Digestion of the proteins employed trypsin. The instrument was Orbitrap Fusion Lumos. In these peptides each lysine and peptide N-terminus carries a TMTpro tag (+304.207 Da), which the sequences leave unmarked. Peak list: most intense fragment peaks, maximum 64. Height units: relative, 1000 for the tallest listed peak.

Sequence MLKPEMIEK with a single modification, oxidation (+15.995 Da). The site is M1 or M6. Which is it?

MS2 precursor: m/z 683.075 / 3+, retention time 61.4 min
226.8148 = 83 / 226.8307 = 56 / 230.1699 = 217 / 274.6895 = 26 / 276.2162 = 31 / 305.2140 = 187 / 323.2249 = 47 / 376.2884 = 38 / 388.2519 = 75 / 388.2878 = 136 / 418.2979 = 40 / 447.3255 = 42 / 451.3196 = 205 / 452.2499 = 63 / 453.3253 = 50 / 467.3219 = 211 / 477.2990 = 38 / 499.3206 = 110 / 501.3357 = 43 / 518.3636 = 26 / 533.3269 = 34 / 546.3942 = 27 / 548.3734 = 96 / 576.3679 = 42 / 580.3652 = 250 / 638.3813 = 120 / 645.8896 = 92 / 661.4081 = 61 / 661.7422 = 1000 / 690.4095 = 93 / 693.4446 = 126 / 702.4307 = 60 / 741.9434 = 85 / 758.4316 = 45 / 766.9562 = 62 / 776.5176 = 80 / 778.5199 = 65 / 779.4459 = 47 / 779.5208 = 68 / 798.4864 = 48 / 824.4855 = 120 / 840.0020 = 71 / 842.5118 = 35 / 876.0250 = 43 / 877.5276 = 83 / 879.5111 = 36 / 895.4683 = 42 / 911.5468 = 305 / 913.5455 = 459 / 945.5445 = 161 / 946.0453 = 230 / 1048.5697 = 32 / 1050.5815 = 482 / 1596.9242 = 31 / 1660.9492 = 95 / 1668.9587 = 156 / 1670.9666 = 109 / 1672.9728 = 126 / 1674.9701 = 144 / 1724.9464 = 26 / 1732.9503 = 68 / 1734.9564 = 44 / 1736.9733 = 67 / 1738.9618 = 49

For b3²⁺ at 499.3206, y4 at 824.4855 and y6 at 1050.5815, M1 gives a match and placement on M6 gives none. Assigned site M1: M[+15.9949]LKPEMIEK.

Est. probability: 99%
What each peak is:
intact tag 305.21
y1 451.32
b1 452.25
b3²⁺ 499.32
b2-CH4SO 501.34
y2 580.37
prec-CH4SO³⁺ 661.74
y3 693.44
y7²⁺ 741.94
y8²⁺ 798.49
y4 824.49
y6 1050.58